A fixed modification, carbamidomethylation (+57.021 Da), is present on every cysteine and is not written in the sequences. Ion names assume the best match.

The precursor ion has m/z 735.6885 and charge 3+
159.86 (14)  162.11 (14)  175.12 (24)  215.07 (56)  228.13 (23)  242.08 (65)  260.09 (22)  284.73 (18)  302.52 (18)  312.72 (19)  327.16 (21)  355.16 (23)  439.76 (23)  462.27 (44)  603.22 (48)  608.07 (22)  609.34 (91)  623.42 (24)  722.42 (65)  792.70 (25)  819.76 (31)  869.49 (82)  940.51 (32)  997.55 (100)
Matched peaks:
175.12  y1 +R
462.27  y4 +SLS
609.34  y5 +F
722.42  y6 +L
869.49  y7 +F
997.55  y9 +GA
260.09  b3 +GDS
603.22  b6 +LDD
242.08  b3-H2O
355.16  b4-H2O
Putative IDs:
#1 GDSLDDYVNTQGAFLFSLSR [highly likely, 90%]
Backbone bonds with an ion: 8 of 19
Termini: one end was not made by the enzyme

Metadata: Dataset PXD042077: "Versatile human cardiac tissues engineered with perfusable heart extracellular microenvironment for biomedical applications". Material from Sus scrofa domesticus was analysed. Proteins were proteolysed with trypsin. MS instrument: Q Exactive HF | fragmentation: HCD.